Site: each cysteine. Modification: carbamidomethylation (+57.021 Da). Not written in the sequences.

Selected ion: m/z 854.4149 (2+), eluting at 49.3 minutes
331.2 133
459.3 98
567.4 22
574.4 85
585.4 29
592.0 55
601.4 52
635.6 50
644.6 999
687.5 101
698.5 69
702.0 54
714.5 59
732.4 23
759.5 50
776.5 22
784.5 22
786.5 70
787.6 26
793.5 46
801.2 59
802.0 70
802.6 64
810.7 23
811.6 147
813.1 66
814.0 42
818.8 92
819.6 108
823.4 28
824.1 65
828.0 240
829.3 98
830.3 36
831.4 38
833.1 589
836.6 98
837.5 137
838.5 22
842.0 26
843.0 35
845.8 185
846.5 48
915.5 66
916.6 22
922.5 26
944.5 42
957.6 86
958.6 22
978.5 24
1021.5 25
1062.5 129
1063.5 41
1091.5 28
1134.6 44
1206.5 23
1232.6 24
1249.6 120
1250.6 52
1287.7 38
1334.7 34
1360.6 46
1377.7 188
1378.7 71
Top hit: (+43.01)-FDDPKFEVIDKPQS
Certainty: 0.85
Modifications: carbamylation on the N-terminus; Monoisotopic mass: 1706.8152 Da; Share of listed intensity explained: 50%; Organism: Mus musculus; Precursor neutral mass: 1706.815 Da
Matched peaks: 331.2 is y_3 | 459.3 is y_4 | 574.4 is y_5 | 644.6 is y_11++ | 687.5 is y_6 | 702.0 is y_12++ | 759.5 is y_13++ | 776.5 is b_6-NH3 | 786.5 is y_7 | 787.6 is y_7 isotope | 793.5 is b_6 | 845.8 is precursor-H2O++ | 915.5 is y_8 | 916.6 is y_8 isotope | 922.5 is b_7 | 1021.5 is b_8 | 1062.5 is y_9 | 1063.5 is y_9 isotope | 1134.6 is b_9 | 1232.6 is b_10-NH3 | 1249.6 is b_10 | 1250.6 is b_10 isotope | 1287.7 is y_11 | 1360.6 is b_11-NH3 | 1377.7 is b_11 | 1378.7 is b_11 isotope

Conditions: Sample organism: Mus musculus. The proteins were cleaved with trypsin. Instrument = Orbitrap Fusion ETD; fragmentation = CID. Fragment m/z values are accurate only to about 0.5.